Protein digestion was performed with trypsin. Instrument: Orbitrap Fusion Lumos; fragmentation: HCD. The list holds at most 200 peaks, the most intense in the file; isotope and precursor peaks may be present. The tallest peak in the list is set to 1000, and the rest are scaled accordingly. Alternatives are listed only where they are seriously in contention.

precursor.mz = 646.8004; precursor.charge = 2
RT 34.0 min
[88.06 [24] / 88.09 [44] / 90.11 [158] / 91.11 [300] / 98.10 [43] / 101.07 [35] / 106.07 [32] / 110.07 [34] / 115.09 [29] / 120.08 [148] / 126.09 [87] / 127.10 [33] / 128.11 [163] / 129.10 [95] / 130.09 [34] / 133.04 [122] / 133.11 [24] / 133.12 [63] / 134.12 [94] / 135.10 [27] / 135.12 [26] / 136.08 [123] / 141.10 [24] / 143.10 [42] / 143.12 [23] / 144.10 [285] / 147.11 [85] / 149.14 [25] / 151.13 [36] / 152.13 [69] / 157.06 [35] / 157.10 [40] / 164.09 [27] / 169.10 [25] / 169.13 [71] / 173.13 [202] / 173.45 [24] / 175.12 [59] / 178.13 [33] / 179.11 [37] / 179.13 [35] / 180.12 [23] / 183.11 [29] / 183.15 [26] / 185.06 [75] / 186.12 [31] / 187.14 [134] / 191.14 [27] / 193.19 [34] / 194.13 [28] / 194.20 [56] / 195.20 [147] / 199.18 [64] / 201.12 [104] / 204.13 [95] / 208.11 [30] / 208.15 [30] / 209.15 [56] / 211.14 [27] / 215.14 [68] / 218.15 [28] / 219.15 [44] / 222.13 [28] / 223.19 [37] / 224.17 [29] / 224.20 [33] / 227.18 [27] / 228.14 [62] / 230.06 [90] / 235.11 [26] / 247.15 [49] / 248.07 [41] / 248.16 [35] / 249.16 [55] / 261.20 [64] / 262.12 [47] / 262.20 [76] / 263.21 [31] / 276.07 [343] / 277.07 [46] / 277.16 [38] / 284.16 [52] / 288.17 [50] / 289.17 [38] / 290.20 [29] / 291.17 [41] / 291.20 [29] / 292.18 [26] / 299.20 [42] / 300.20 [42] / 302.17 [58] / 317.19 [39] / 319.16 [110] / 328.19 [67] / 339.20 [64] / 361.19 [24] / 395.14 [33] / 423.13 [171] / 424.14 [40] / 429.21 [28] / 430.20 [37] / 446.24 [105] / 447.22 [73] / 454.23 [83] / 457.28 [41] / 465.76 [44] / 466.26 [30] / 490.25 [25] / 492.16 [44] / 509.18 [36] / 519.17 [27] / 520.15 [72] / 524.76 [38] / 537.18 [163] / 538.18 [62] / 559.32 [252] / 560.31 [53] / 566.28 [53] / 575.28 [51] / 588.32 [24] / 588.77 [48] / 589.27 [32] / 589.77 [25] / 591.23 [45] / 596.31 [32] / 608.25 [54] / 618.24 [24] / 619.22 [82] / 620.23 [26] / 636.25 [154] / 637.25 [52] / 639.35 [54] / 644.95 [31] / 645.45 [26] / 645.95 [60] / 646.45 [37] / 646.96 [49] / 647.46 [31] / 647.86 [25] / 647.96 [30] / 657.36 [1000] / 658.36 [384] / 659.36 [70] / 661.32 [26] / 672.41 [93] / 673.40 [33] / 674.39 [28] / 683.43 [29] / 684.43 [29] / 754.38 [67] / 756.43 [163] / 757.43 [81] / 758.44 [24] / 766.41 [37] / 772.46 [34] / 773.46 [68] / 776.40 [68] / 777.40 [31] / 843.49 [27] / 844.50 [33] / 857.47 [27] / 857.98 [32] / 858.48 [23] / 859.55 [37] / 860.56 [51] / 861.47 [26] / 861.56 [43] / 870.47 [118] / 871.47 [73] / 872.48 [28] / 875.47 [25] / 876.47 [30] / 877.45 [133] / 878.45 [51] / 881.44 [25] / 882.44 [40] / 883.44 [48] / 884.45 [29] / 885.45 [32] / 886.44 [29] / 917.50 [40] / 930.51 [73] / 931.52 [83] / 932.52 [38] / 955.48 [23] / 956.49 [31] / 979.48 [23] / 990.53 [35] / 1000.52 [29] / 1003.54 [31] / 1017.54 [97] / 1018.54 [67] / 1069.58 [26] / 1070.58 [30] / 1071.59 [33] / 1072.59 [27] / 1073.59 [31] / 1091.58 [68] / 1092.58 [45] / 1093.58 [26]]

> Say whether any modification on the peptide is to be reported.
Affirmative: carbamidomethylation on C1.

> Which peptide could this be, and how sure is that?
C[Carbamidomethyl]DFNVPLKNGE
Conf.: near certain
Not ruled out: none found

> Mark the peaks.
[(120.08, "F immonium"), (133.04, "a1"), (248.07, "a2"), (276.07, "b2"), (277.07, "b2 M+1"), (361.19, "internal FNV"), (395.14, "a3"), (423.13, "b3"), (424.14, "b3 M+1"), (429.21, "y4-H2O"), (430.20, "y4-NH3"), (447.22, "y4"), (509.18, "a4"), (519.17, "b4-H2O"), (520.15, "b4-NH3"), (537.18, "b4"), (538.18, "b4 M+1"), (560.31, "y5"), (608.25, "a5"), (618.24, "b5-H2O"), (619.22, "b5-NH3"), (620.23, "b5-NH3 M+1"), (636.25, "b5"), (637.25, "b5 M+1"), (639.35, "y6-H2O"), (657.36, "y6"), (658.36, "y6 M+1"), (659.36, "y6 M+2"), (756.43, "y7"), (757.43, "y7 M+1"), (758.44, "y7 M+2"), (870.47, "y8"), (871.47, "y8 M+1"), (872.48, "y8 M+2"), (1000.52, "y9-NH3"), (1017.54, "y9"), (1018.54, "y9 M+1")]

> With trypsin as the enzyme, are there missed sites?
The peptide has 1, after K8.